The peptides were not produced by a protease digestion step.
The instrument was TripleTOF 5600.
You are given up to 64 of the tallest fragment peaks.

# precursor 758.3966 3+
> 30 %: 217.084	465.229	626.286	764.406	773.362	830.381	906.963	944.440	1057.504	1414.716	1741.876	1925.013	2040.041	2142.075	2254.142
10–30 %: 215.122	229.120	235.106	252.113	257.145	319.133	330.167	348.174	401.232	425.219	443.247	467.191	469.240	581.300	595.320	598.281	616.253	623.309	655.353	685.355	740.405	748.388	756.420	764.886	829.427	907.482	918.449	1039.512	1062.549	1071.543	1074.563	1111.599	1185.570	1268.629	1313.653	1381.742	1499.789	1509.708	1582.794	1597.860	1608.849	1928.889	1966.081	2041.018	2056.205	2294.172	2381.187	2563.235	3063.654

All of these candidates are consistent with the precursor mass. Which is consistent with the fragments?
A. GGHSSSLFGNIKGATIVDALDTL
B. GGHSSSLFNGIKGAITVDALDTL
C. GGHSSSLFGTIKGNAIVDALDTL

A fits best.

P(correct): 0.99
Ions assigned: 1741.88 b18 | 1057.50 b11 | 906.96 b19++ | 944.44 b10 | 2142.08 b22 | 1414.72 b15 | 773.36 b8 | 626.29 b7 | 217.08 int DT | 830.38 b9 | 764.41 b16++ | 330.17 y3-H2O | 252.11 b3 | 1071.54 b22++ | 1313.65 b14 | 1185.57 b12 | 1062.55 b22-H2O++ | 443.25 y4-H2O | 229.12 int LD | 1608.85 b17-H2O | 1039.51 b11-H2O | 348.17 y3 | 2041.02 b21